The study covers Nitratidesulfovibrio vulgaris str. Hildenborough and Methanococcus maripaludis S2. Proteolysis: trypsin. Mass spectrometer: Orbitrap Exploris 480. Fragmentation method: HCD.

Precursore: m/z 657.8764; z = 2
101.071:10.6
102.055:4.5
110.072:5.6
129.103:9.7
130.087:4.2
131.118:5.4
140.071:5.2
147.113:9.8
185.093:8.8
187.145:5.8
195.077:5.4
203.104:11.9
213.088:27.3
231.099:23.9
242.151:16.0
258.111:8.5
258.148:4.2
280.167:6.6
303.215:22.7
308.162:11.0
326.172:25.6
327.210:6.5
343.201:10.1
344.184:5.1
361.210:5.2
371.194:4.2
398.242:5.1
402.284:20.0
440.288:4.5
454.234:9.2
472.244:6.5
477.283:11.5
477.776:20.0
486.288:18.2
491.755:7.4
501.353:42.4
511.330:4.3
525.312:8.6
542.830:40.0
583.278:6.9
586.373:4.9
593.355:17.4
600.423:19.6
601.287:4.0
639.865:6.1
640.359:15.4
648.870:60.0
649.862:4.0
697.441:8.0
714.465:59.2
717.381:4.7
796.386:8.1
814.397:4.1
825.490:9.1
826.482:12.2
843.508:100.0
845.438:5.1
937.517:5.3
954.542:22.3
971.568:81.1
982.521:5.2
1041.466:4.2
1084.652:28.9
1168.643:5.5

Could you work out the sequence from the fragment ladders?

The precursor's neutral mass is 1313.738 Da, given m/z 657.8764 and charge 2+.

y-ion series, C-terminus onward, starting at 19.018 (water plus a proton):
y1 147.113: +128.095 = K
y2 303.215: +156.102 = R
y3 402.284: +99.069 = V
y4 501.353: +99.069 = V
y5 600.423: +99.070 = V
y6 714.465: +114.042 = N
y7 843.508: +129.043 = E
y8 971.568: +128.060 = Q
y9 1084.652: +113.084 = L/I
What is left from the last y ion to MH+: 230.09 = a gap that fits E + T, or M + V (order open)

b-ion series, N-terminus onward, starting at 1.007 (a proton):
b2 231.099: +230.092 = a gap that fits E + T, or M + V (order open)
b3 344.184: +113.085 = L/I
b4 472.244: +128.060 = Q
b5 601.287: +129.043 = E
b7 814.397: +213.110 = a gap that fits G + R, or N + V (order open)
b? 1168.643: +354.246 = unidentified residues
From the last b ion to the whole peptide (MH+ - H2O): 128.09 = K

Putting the steps together: <gap 230.092>LQENVVVRK. This is not a full sequence. Each L may be isoleucine.

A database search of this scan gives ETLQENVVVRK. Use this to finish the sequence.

ET accounts for the 230.092 gap (calc. 230.090).
The whole peptide comes to 1313.730 Da, against 1313.738 measured.

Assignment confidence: confident
Peak labels: {"immonium Q": 101.071, "a1": 102.055, "y1-H2O": 129.103, "y1-NH3": 130.087, "y1": 147.113, "a2": 203.104, "b2-H2O": 213.088, "b2": 231.099, "internal LQ": 242.151, "internal QE": 258.111, "y2": 303.215, "b3-H2O": 326.172, "internal TLQ": 343.201, "b3": 344.184, "internal LQE": 371.194, "y3": 402.284, "b4-H2O": 454.234, "b4": 472.244, "y8-H2O++": 477.283, "y8-NH3++": 477.776, "y8++": 486.288, "y4": 501.353, "y9++": 542.830, "b5-H2O": 583.278, "y10++": 593.355, "y5": 600.423, "b5": 601.287, "p-H2O++": 648.870, "y6-NH3": 697.441, "y6": 714.465, "b7-H2O": 796.386, "b7": 814.397, "y7-NH3": 826.482, "y7": 843.508, "y8-NH3": 954.542, "y8": 971.568, "y9": 1084.652, "b10": 1168.643}